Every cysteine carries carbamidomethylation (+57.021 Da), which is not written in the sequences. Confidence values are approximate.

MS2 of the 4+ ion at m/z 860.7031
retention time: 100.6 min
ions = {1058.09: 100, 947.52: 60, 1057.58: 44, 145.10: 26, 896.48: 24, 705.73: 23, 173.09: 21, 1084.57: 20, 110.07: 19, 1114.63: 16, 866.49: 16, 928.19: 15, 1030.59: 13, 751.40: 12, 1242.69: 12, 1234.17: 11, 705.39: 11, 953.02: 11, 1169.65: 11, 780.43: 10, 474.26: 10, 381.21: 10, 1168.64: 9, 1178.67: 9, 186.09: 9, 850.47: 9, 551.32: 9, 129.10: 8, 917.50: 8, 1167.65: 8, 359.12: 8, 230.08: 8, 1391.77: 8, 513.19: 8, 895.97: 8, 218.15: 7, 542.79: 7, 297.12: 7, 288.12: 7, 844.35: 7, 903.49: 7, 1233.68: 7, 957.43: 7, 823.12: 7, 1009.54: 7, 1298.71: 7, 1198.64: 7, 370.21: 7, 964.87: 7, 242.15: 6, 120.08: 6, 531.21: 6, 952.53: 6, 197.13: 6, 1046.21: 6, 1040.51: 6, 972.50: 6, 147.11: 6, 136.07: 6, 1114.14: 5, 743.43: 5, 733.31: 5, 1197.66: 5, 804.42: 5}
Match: TADGGEQGQLQQLPLLHDDLLLHPVAEGIYAK (99%)
PTMs: none
Theoretical neutral mass: 3438.7783 Da
Mass error: +1.4 ppm
From protein: non-specific serine/threonine protein kinase (TGME49_253440, S8FAN7)
Position in protein: 742-773
Organism: Toxoplasma gondii
Order not fixed by the main ion series: T1-A2, G4-E6, Q7-Q9, P14-L15, H17-L21, A26-E27, G28-I29
Assignments: 110.07 -> imm H, 129.10 -> y1-H2O, 136.07 -> imm Y, 145.10 -> a2, 147.11 -> y1, 173.09 -> b2, 186.09 -> internal QG, 197.13 -> internal PV, 218.15 -> y2, 230.08 -> internal DGG, 242.15 -> internal QL, 288.12 -> b3, 359.12 -> internal DGGE, 370.21 -> internal QLQ, 381.21 -> y3, 474.26 -> y9^2, 513.19 -> b6-H2O, 531.21 -> b6, 542.79 -> y10^2, 551.32 -> y5, 705.39 -> y19^3, 705.73 -> y19^3 isotope, 751.40 -> y7, 844.35 -> b9, 850.47 -> y8, 895.97 -> y16^2, 947.52 -> y9, 952.53 -> y17^2, 957.43 -> b10, 1057.58 -> y19^2, 1058.09 -> y19^2 isotope, 1084.57 -> y10, 1114.14 -> y20^2, 1169.65 -> y21-NH3^2, 1197.66 -> y11, 1233.68 -> y22-NH3^2

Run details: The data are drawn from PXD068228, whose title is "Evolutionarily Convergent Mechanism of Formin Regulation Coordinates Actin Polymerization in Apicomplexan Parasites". Organism(s): Toxoplasma gondii ME49. Protease for the digest: trypsin. Measured on Orbitrap Eclipse.